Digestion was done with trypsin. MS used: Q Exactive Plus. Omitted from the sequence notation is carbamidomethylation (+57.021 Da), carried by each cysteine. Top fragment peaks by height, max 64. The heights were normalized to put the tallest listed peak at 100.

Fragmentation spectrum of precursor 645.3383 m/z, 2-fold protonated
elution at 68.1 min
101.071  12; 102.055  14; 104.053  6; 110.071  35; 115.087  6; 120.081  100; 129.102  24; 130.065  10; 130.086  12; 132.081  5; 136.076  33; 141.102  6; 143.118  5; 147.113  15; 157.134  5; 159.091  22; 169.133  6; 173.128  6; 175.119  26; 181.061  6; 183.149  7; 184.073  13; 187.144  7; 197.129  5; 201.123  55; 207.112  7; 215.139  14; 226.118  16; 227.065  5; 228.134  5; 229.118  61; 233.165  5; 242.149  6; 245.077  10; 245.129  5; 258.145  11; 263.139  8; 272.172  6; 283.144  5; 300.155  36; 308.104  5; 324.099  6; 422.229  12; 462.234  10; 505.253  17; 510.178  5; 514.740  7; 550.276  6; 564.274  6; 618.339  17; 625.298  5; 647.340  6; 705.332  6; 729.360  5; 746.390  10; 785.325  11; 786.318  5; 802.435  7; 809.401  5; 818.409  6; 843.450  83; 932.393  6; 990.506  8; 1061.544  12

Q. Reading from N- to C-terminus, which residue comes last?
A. Arginine [R].

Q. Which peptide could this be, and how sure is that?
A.
* DIAFPQLGLCR [near certain]

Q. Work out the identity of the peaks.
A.
ion	m/z
y1	175.119
y4	505.253
y5	618.339
y6	746.390
y7	843.450
y7²⁺	422.229
y8	990.506
y9	1061.544
b2	229.118
b3	300.155
y6-NH3	729.360
a2	201.123
internal-PQ	226.118
internal-QL	242.149
internal-FP	245.129
immonium Q	101.071
immonium F	120.081

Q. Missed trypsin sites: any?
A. No.

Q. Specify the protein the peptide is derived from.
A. WAP four-disulfide core domain 2 (WFDC2, A0AC11BT84), residues 129 to 139; the same sequence is also encoded elsewhere (other genes: 1).

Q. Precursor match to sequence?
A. Since the calculated m/z is 645.3372, the error works out to +1.7 ppm.

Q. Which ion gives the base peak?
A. mz=120.081; ion=immonium F; description=the immonium ion of phenylalanine